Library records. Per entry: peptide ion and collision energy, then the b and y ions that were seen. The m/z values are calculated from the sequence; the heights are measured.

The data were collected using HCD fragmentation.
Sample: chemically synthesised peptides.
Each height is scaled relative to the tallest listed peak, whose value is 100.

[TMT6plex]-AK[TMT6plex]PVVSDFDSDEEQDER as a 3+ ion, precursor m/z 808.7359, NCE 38
```text
(175.119 35) = y1
(301.207 20) = b1
(304.162 100) = y2
(329.736 29) = b2^2+
(378.263 9) = b3^2+
(419.188 5) = y3
(427.797 49) = b4^2+
(477.331 29) = b5^2+
(520.847 13) = b6^2+
(547.247 11) = y4
(578.361 70) = b7^2+
(651.895 5) = b8^2+
(658.465 16) = b2
(676.290 11) = y5
(709.408 32) = b9^2+
(752.924 4) = b10^2+
(805.332 26) = y6
(810.438 24) = b11^2+
(854.586 5) = b4
(874.959 11) = b12^2+
(920.359 7) = y7
(939.480 4) = b13^2+
(953.655 3) = b5
(1007.391 29) = y8
(1061.023 3) = b15^2+
(1062.500 3) = y16^2+
(1122.418 9) = y9
(1125.544 3) = b16^2+
(1155.714 5) = b7
(1269.487 15) = y10
(1384.514 6) = y11
(1471.546 8) = y12
(1570.614 4) = y13
(1766.735 4) = y15
```

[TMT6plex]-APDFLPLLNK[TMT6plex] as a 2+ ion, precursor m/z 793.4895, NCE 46
```text
(301.207 65) = b1
(376.276 24) = y1
(398.260 3) = b2
(490.319 26) = y2
(513.287 100) = b3
(603.403 17) = y3
(660.355 27) = b4
(716.487 5) = y4
(773.440 10) = b5
(813.540 19) = y5
(870.492 2) = b6
(983.576 1) = b7
```

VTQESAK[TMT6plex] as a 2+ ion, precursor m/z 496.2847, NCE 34
```text
(201.123 11) = b2
(329.182 4) = b3
(376.276 57) = y1
(396.227 8) = y5^2+
(446.750 7) = y6^2+
(447.313 44) = y2
(458.225 8) = b4
(534.345 100) = y3
(663.387 81) = y4
(791.446 21) = y5
(892.494 3) = y6
```

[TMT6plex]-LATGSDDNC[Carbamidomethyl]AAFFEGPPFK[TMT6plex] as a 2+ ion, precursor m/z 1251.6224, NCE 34
```text
(343.254 32) = b1
(376.276 31) = y1
(414.291 31) = b2
(515.339 17) = b3
(523.344 3) = y2
(572.361 3) = b4
(620.397 15) = y3
(659.393 7) = b5
(717.450 83) = y4
(774.471 100) = y5
(889.446 39) = b7
(903.514 28) = y6
(1003.489 8) = b8
(1050.582 27) = y7
(1163.520 9) = b9
(1197.651 20) = y8
(1234.557 17) = b10
(1268.688 12) = y9
(1305.594 24) = b11
(1339.725 7) = y10
(1452.663 18) = b12
(1599.731 7) = b13
(1613.798 7) = y12
(1728.774 13) = b14
(1785.795 7) = b15
```

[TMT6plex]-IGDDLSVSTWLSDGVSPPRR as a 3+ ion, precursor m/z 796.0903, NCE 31
```text
(175.119 11) = y1
(263.166 6) = y4^2+
(306.682 4) = y5^2+
(343.254 5) = b1
(384.727 100) = y7^2+
(485.757 2) = y9^2+
(515.303 7) = b3
(525.326 3) = y4
(542.299 2) = y10^2+
(612.358 3) = y5
(630.330 10) = b4
(635.339 3) = y11^2+
(685.862 2) = y12^2+
(729.378 2) = y13^2+
(743.414 3) = b5
(768.448 19) = y7
(830.446 6) = b6
(878.971 14) = y16^2+
(883.474 3) = y8
(929.514 7) = b7
(936.484 10) = y17^2+
(970.506 5) = y9
(1016.546 4) = b8
(1022.508 9) = y19^2+
(1083.591 2) = y10
(1106.576 12) = b19^2+
(1117.594 9) = b9
(1303.673 3) = b10
(1416.757 2) = b11
(1618.816 16) = b13
```

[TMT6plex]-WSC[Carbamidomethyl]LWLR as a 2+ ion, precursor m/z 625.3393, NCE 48
```text
(175.119 100) = y1
(288.203 10) = y2
(416.250 38) = b1
(474.282 8) = y3
(503.282 47) = b2
(587.366 6) = y4
(663.312 77) = b3
(747.397 3) = y5
(776.396 18) = b4
(834.429 9) = y6
```